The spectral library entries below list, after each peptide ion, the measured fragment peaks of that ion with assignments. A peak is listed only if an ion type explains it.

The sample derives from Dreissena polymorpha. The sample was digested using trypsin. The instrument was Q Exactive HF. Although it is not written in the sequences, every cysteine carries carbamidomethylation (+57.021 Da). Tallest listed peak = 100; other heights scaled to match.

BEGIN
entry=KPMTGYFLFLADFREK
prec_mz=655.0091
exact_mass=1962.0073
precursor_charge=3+
136.076 ... 25 Y immonium
147.113 ... 9 y1
159.076 ... 7 internal TG
226.155 ... 7 b2
233.164 ... 18 internal FL-CO
261.160 ... 10 internal FL
330.149 ... 7 internal PMT
383.199 ... 7 y6++
439.741 ... 6 y7++
562.298 ... 9 y4-NH3
579.325 ... 100 y4
678.328 ... 34 b6
694.352 ... 32 y5
765.388 ... 77 y6
825.395 ... 53 b7
878.472 ... 52 y7
938.480 ... 42 b8
1025.541 ... 42 y8
1085.544 ... 24 b9
1138.622 ... 10 y9
1285.691 ... 7 y10
END
Conf.: high, 99%

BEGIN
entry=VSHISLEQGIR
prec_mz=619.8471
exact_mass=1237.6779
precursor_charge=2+
86.097 ... 13 L/I immonium
110.072 ... 67 H immonium
175.119 ... 16 y1
207.088 ... 5 internal SH-H2O
223.155 ... 27 internal HI-CO
225.098 ... 29 internal SH
251.150 ... 17 internal HI
306.156 ... 30 b3-H2O
324.166 ... 46 b3
338.182 ... 8 internal SHI
437.249 ... 5 b4
473.283 ... 14 y4
526.794 ... 14 y9++
570.316 ... 5 y10++
602.327 ... 10 y5
715.412 ... 12 y6
802.442 ... 100 y7
915.526 ... 57 y8
1052.583 ... 5 y9
END
Conf.: high, 99%

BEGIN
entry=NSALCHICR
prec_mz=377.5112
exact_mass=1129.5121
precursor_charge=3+
86.097 ... 100 L/I immonium
87.056 ... 44 a1
110.072 ... 52 H immonium
133.043 ... 23 C(cam) immonium
174.087 ... 13 a2
175.119 ... 32 y1
293.149 ... 58 y4++
298.096 ... 15 internal CH
335.150 ... 39 y2
364.652 ... 24 y5-NH3++
373.165 ... 53 y5++
411.180 ... 11 internal LCH
429.708 ... 20 y6++
448.233 ... 59 y3
585.293 ... 50 y4
745.320 ... 28 y5
END
Conf.: high, 99%

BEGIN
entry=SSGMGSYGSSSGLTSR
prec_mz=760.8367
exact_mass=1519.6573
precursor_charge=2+
136.076 ... 14 Y immonium
145.060 ... 5 internal SG
147.076 ... 4 a2
157.061 ... 10 b2-H2O
161.074 ... 5 internal GM-CO
175.119 ... 12 y1
189.069 ... 8 internal GM
214.082 ... 39 b3-H2O
232.093 ... 37 b3
262.151 ... 7 y2
363.198 ... 11 y3
402.144 ... 5 b5-H2O
533.308 ... 9 y5
620.337 ... 13 y6
707.369 ... 23 y7
794.402 ... 24 y8
833.419 ... 7 y9-H2O
851.421 ... 100 y9
1014.484 ... 56 y10
1101.517 ... 29 y11
1158.538 ... 66 y12
1289.579 ... 6 y13
1346.593 ... 4 y14
END
Conf.: high, 99%

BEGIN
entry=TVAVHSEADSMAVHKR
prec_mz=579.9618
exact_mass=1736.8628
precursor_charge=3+
171.112 ... 9 internal VA
173.128 ... 100 a2
175.119 ... 31 y1
201.123 ... 40 b2
220.640 ... 13 y3++
225.098 ... 13 internal HS
237.135 ... 13 internal VH
272.161 ... 24 b3
303.214 ... 13 y2
308.171 ... 16 internal AVH
414.728 ... 10 y7++
440.273 ... 36 y3
539.339 ... 28 y4
610.380 ... 42 y5
615.795 ... 12 y11++
675.319 ... 20 y12-H2O++
684.330 ... 24 y12++
741.420 ... 10 y6
828.459 ... 17 y7
943.480 ... 12 y8
979.454 ... 10 b10-H2O
997.458 ... 11 b10
1014.510 ... 14 y9
1143.556 ... 13 y10
1230.582 ... 29 y11
END
Conf.: high, 99%

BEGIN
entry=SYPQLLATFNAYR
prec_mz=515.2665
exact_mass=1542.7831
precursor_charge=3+
120.081 ... 54 F immonium
136.076 ... 59 Y immonium
158.092 ... 7 y1-NH3
175.119 ... 27 y1
186.087 ... 8 internal NA
198.123 ... 11 internal PQ-CO
223.108 ... 100 a2
226.119 ... 72 internal PQ
251.103 ... 6 b2
321.154 ... 6 y2-NH3
338.181 ... 10 y2
339.203 ... 34 internal PQL
409.219 ... 15 y3
452.286 ... 8 internal PQLL
458.202 ... 5 b4-H2O
506.234 ... 11 y4-NH3
523.259 ... 39 y4
653.297 ... 3 y5-NH3
670.330 ... 23 y5
771.378 ... 20 y6
842.414 ... 29 y7
937.489 ... 3 y8-H2O
955.499 ... 14 y8
1050.570 ... 7 y9-H2O
1068.584 ... 15 y9
END
Conf.: high, 99%